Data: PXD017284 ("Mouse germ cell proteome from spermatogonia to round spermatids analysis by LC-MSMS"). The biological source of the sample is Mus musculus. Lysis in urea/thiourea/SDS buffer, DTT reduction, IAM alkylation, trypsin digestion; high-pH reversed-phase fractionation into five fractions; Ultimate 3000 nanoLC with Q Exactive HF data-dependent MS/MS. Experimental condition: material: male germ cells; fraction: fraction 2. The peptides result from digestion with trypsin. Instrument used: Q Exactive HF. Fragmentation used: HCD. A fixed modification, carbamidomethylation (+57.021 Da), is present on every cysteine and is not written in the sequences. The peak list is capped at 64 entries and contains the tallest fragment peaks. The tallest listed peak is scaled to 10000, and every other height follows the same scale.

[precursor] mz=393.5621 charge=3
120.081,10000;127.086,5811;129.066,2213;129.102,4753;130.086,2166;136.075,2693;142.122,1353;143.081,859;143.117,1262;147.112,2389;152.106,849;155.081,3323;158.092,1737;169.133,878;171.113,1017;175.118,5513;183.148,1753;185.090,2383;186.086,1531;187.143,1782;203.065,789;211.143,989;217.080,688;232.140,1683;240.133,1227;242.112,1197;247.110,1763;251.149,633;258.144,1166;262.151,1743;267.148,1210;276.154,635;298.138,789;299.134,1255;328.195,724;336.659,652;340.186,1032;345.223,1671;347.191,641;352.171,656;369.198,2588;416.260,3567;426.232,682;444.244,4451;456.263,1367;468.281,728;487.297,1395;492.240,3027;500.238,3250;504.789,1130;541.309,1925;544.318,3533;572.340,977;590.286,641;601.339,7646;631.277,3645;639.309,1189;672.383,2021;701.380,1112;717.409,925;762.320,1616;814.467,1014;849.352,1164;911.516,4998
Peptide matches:
- IGPPLEKPAEK - very strong
Molecular formula: C54H91N13O16 | Mass error: -5.3 ppm | Intensity explained: 23% | Bonds covered: 9 of 10 | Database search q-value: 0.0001 | From protein: E3 ubiquitin-protein ligase RNF216 (Rnf216, P58283) | Protein positions: 755-765 | Organism: Mus musculus | Observed mass: 1177.664 Da | Stretches of unproven order: I1-G2
Assignments: 147.112 is y1 +K, 276.154 is y2 +E, 347.191 is y3 +A, 444.244 is y4 +P, 572.340 is y5 +K, 701.380 is y6 +E, 814.467 is y7 +L, 911.516 is y8 +P, 456.263 is y8++, 504.789 is y9++ +P, 171.113 is b2 +IG, 129.102 is y1-H2O, 130.086 is y1-NH3, 258.144 is y2-H2O, 426.232 is y4-H2O, 143.117 is a2